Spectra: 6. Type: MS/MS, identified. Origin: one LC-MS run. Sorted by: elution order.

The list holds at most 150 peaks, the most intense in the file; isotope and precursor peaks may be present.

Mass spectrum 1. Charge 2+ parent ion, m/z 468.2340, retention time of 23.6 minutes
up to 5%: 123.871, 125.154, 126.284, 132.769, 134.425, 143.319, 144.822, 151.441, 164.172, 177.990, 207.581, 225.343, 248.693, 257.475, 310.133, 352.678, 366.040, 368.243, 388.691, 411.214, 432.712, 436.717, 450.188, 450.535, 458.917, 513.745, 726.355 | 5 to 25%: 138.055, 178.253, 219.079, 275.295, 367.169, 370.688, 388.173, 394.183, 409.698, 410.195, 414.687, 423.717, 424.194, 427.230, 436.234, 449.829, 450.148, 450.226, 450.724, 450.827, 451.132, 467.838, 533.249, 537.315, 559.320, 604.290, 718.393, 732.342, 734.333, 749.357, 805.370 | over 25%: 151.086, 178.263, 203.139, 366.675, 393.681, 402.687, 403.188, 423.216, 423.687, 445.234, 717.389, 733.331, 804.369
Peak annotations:
203.139 → y2
219.079 → b2
367.169 → b7^2
393.681 → b8-18^2
394.183 → b8-18^2 isotope
402.687 → b8^2
403.188 → b8^2 isotope
432.712 → y8^2
436.234 → precursor-64^2
533.249 → b5
559.320 → y5
604.290 → b6
717.389 → y7
718.393 → y7 isotope
733.331 → b7
734.333 → b7 isotope
804.369 → b8
805.370 → b8 isotope
Best hit: AM(ox)SARAEAI
P(correct): 99%
Monoisotopic mass: 934.4542 Da; Bonds covered: 7 of 8; Residues whose order the peaks leave open: S3-A4

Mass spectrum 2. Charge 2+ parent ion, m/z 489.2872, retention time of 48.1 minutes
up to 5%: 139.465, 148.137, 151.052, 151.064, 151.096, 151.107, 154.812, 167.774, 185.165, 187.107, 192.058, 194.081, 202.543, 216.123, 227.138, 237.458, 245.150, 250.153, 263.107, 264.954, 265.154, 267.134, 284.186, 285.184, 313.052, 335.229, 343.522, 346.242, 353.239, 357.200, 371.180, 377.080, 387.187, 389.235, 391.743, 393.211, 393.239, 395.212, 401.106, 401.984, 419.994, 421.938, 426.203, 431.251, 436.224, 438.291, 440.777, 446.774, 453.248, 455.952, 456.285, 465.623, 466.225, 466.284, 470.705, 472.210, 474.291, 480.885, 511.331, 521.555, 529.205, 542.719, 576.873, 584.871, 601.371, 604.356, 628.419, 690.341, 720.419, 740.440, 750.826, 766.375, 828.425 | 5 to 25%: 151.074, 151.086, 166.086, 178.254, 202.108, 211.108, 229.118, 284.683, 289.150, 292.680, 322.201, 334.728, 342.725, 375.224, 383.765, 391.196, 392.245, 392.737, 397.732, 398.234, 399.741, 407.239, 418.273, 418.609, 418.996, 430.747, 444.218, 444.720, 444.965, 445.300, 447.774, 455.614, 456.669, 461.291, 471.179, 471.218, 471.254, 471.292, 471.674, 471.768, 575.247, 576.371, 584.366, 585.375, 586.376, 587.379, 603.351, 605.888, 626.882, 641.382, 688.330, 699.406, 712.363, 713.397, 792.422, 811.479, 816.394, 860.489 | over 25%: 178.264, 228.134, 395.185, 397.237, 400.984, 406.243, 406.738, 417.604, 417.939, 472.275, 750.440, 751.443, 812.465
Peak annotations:
211.108 → b2-17
228.134 → b2
229.118 → y2-18
375.224 → y3
391.196 → b3
430.747 → b7^2
431.251 → b7^2 isotope
456.285 → y4-18
474.291 → y4
587.379 → y5
603.351 → b5
604.356 → b5 isotope
750.440 → y6
751.443 → y6 isotope
860.489 → b7
Best hit: VQYLVKEV
P(correct): 99%
Monoisotopic mass: 976.5593 Da; Bonds covered: 5 of 7; Residues whose order the peaks leave open: V1-Q2, K6-E7

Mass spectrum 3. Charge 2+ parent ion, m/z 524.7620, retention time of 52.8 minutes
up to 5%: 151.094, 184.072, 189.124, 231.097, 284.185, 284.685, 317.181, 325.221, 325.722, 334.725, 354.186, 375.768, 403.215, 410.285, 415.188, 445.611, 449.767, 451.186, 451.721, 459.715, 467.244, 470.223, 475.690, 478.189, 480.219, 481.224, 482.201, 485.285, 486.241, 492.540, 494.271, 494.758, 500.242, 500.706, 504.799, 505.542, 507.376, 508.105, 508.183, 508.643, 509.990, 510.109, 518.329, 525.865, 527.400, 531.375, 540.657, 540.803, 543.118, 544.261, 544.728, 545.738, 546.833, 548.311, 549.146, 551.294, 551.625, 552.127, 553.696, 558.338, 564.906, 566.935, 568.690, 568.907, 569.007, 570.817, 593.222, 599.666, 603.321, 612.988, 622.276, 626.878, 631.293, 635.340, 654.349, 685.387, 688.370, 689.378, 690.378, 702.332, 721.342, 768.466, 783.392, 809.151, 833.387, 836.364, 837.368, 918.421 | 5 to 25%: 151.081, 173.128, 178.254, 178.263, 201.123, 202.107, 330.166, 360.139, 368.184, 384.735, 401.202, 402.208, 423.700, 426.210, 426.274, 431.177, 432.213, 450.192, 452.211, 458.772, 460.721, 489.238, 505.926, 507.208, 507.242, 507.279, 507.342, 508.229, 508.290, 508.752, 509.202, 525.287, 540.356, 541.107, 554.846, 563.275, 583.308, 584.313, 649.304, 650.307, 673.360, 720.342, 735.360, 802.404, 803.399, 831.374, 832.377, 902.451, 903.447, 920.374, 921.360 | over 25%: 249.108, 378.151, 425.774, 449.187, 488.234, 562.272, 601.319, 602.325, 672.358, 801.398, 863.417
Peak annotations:
173.128 → a2
201.123 → b2
330.166 → b3
401.202 → b4
402.208 → b4 isotope
403.215 → b4 2nd isotope
470.223 → b5-18
488.234 → b5
489.238 → b5 isotope
583.308 → b6-18
584.313 → b6-18 isotope
601.319 → b6
602.325 → b6 isotope
654.349 → b7-18
672.358 → b7
673.360 → b7 isotope
783.392 → b8-18
801.398 → b8
802.404 → b8 isotope
902.451 → b9
903.447 → b9 isotope
Best hit: SLEASLAETE-(amid)
P(correct): 99%
Monoisotopic mass: 1047.5084 Da; Bonds covered: 8 of 9; Residues whose order the peaks leave open: S1-L2

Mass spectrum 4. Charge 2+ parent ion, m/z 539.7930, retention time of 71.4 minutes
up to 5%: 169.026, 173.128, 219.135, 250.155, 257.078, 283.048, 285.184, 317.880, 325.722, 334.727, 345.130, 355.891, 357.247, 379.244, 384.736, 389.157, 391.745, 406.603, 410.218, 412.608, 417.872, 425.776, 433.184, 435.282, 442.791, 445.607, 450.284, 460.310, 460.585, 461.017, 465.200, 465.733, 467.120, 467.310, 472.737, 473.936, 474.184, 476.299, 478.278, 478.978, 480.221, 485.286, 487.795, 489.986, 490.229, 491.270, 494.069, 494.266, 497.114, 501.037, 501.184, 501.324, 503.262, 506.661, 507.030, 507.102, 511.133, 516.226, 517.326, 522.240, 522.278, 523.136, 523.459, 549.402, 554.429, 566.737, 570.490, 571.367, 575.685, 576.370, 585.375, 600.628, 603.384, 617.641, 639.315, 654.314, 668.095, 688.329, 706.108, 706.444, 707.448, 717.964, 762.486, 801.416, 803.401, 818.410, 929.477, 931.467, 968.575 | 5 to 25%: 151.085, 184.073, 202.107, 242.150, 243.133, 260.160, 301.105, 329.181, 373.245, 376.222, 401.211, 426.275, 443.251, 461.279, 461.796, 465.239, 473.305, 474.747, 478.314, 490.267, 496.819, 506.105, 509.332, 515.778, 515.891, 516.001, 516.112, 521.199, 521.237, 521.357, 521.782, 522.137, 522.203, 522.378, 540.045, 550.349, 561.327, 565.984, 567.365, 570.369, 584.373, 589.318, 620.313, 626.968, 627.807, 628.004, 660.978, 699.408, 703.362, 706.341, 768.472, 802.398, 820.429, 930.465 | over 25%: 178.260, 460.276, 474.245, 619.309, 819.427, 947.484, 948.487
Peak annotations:
242.150 → y2-18
243.133 → y2-17
260.160 → y2
329.181 → internal SLQ
373.245 → y3
376.222 → b3
443.251 → y4-17
460.276 → y4
490.267 → b4
491.270 → b4 isotope
589.318 → y5
619.309 → b5
620.313 → b5 isotope
688.329 → b6-18
703.362 → y6
706.341 → b6
801.416 → b7-18
802.398 → b7-17
803.401 → b7-17 isotope
819.427 → b7
820.429 → b7 isotope
929.477 → b8-18
930.465 → b8-17
931.467 → b8-17 isotope
947.484 → b8
948.487 → b8 isotope
Best hit: VLYNESLQL
P(correct): 99%
Monoisotopic mass: 1077.5706 Da; Bonds covered: 6 of 8; Residues whose order the peaks leave open: V1-Y3

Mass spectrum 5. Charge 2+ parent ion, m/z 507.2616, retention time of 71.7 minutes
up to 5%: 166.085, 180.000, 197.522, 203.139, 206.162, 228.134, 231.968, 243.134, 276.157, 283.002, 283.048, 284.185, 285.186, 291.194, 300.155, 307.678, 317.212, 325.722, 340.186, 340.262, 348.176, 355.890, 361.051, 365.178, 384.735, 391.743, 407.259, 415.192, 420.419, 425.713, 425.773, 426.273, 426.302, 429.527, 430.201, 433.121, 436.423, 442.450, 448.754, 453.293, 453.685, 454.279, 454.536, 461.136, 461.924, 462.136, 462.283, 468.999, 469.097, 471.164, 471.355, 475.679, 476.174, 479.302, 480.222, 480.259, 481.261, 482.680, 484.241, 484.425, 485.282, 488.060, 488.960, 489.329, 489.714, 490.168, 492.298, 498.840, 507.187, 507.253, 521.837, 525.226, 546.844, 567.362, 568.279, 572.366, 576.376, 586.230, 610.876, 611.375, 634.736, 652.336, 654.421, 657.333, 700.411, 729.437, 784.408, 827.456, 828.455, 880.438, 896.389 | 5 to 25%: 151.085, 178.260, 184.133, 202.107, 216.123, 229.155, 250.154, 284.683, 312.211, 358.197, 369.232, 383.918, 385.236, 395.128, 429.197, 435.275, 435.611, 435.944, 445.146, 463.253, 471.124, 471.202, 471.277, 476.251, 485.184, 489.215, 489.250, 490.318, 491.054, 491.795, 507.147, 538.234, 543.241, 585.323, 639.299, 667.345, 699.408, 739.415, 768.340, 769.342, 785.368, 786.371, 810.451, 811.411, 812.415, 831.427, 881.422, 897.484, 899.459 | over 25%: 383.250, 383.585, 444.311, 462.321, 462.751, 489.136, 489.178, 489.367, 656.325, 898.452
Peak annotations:
229.155 → y2
300.155 → b3
340.186 → y3-18
358.197 → y3
429.197 → b4
430.201 → b4 isotope
471.277 → y4
525.226 → b5-18
543.241 → b5
585.323 → y5
639.299 → b6-17
656.325 → b6
657.333 → b6 isotope
768.340 → b7-17
769.342 → b7-17 isotope
785.368 → b7
786.371 → b7 isotope
827.456 → y7
880.438 → b8-18
881.422 → b8-17
898.452 → b8
899.459 → b8 isotope
Best hit: GEIENIELP
P(correct): 99%
Monoisotopic mass: 1012.5077 Da; Bonds covered: 7 of 8; Residues whose order the peaks leave open: G1-E2

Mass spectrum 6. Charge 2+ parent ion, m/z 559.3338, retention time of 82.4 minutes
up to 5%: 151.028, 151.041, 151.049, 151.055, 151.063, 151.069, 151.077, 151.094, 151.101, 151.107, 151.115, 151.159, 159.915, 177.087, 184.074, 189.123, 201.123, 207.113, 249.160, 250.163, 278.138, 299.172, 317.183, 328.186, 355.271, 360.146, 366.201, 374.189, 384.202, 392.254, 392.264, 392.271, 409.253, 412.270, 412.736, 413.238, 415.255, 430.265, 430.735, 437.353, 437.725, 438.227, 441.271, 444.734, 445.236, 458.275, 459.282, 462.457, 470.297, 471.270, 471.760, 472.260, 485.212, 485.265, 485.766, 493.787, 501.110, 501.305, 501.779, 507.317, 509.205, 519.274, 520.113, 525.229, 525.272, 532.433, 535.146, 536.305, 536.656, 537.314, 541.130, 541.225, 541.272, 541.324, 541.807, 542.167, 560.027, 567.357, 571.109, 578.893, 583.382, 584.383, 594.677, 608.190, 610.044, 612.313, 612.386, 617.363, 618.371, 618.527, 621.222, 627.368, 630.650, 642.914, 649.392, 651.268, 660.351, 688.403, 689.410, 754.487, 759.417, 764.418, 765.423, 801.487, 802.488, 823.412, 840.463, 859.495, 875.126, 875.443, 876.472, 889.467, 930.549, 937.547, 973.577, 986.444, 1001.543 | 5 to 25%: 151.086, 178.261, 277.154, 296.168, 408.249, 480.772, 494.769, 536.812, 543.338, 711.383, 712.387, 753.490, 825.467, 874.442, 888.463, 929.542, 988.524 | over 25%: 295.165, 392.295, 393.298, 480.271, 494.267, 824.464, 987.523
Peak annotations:
189.123 → y2
299.172 → y3-18
317.183 → y3
430.265 → y4
493.787 → b9^2
501.305 → y5
617.363 → b5
618.371 → b5 isotope
688.403 → b6
689.410 → b6 isotope
801.487 → b7
802.488 → b7 isotope
929.542 → b8
930.549 → b8 isotope
Best hit: KLFDLALQGL
P(correct): 90%
Monoisotopic mass: 1116.6543 Da; Bonds covered: 5 of 9; Residues whose order the peaks leave open: K1-L5
Looks chimeric with: FVHDLVLYL, 2+, precursor 559.82. Ions: y2 295.165, b3 384.202, y3 408.249, y4 507.317, b5 612.313, b6 711.383, b7 824.464, b8 987.523

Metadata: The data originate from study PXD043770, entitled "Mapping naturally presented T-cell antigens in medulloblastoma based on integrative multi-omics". Origin (species): Homo sapiens. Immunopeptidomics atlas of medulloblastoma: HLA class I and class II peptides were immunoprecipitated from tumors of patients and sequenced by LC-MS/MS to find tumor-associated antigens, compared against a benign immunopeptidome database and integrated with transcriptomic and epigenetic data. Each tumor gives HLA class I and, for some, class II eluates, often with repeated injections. The sample: material: brain tumor tissue; clinical group: medulloblastoma; extract: HLA class I immunoprecipitation (W6/32). Protease treatment was omitted before the peptides were measured. The peptide ions were fragmented by CID; the mass spectrometer was Orbitrap Fusion Lumos.